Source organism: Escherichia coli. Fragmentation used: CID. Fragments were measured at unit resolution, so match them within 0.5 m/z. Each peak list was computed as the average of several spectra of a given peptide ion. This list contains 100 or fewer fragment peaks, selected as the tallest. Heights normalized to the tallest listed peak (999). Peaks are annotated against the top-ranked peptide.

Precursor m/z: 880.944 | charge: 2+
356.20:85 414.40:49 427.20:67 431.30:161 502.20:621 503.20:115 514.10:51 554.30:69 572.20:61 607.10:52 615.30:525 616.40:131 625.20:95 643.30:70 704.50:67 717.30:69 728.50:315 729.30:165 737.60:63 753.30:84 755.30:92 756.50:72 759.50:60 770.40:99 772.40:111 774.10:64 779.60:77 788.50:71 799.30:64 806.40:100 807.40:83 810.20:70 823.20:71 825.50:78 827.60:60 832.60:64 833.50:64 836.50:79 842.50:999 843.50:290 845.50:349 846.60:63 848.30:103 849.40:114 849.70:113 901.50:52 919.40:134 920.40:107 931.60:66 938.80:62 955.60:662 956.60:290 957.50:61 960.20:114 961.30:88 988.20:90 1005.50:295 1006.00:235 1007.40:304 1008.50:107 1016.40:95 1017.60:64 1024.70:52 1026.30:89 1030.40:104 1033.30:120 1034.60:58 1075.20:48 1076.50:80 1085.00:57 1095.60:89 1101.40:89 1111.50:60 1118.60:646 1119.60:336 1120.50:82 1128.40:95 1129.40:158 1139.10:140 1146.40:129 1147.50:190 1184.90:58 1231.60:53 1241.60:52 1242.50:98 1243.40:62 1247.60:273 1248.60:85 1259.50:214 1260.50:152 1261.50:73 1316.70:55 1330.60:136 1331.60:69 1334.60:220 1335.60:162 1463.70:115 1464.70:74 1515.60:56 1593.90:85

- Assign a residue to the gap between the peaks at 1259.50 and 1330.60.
  Measured gap 71.10 versus residue mass 71.04: a match to alanine (A).

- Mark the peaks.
  b4 (427.20), y4 (431.30), y5 (502.20), y5+i (503.20), b5 (514.10), y6 (615.30), y6+i (616.40), b6-H2O (625.20), b6 (643.30), y7 (728.50), b7 (806.40), y8-NH3 (825.50), y8 (842.50), y8+i (843.50), y15^2 (845.50), b8-H2O (901.50), b8 (919.40), y9 (955.60), y9+i (956.60), b9-NH3 (1016.40), b9-NH3+i (1017.60), b9 (1033.30), y10 (1118.60), y10+i (1119.60), b10-H2O (1128.40), b10-NH3 (1129.40), b10 (1146.40), a11 (1231.60), b11-H2O (1241.60), b11-NH3 (1242.50), b11-NH3+i (1243.40), y11 (1247.60), y11+i (1248.60), b11 (1259.50), b11+i (1260.50), y12-H2O (1316.70), b12 (1330.60), b12+i (1331.60), y12 (1334.60), y12+i (1335.60), y13 (1463.70), y13+i (1464.70), b14 (1515.60)

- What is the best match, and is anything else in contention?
  APEESEYLNLIANAAR, 99%

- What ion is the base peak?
  The peak at m/z 842.50 comes from y8, that is, the last 8 residues (NLIANAAR), charge 1+.